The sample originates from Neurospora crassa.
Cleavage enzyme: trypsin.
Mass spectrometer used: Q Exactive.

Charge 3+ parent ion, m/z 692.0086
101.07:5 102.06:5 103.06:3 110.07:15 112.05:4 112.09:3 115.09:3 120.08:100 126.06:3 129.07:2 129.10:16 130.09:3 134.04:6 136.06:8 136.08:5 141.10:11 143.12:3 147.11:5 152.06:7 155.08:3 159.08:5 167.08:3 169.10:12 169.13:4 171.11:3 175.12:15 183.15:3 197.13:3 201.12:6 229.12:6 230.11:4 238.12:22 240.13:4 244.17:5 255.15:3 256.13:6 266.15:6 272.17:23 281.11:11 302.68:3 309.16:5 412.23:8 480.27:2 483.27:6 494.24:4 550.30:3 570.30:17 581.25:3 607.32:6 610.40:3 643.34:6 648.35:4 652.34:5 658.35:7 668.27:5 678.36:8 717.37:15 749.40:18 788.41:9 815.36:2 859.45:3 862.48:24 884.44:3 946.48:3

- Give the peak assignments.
  - y1, 175.12
- y2, 272.17
- y5, 581.25
- y6, 668.27
- y7, 815.36
- b2, 229.12
- b4, 494.24
- b5, 607.32
- b6, 678.36
- b7, 749.40
- b8, 862.48
- b9^2, 480.27
- y2-NH3, 255.15
- y4-H3PO4, 412.23
- y5-H3PO4, 483.27
- y6-H3PO4, 570.30
- y7-H3PO4, 717.37
- y8-H3PO4, 788.41
- y9-H3PO4, 859.45
- y10-H3PO4, 946.48
- b11-H2O^2, 550.30
- a2, 201.12
- int PA-CO, 141.10
- int AS, 159.08
- int PA, 169.10
- int ASA, 230.11
- int PAS-H2O, 238.12
- int PAS, 256.13
- Q immonium, 101.07
- H immonium, 110.07
- R-NH3 immonium, 112.09
- F immonium, 120.08

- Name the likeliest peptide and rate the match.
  {"DLQHLAALPASAAFSAAS(+79.97)PR": 0.99}

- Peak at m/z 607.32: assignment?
  That's b5 at m/z 607.32, in other words the first 5 residues (DLQHL), charge 1+.

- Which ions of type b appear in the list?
  b2, b4, b5, b6, b7, b8 and b9.

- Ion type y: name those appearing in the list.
  y1, y2, y5, y6 and y7.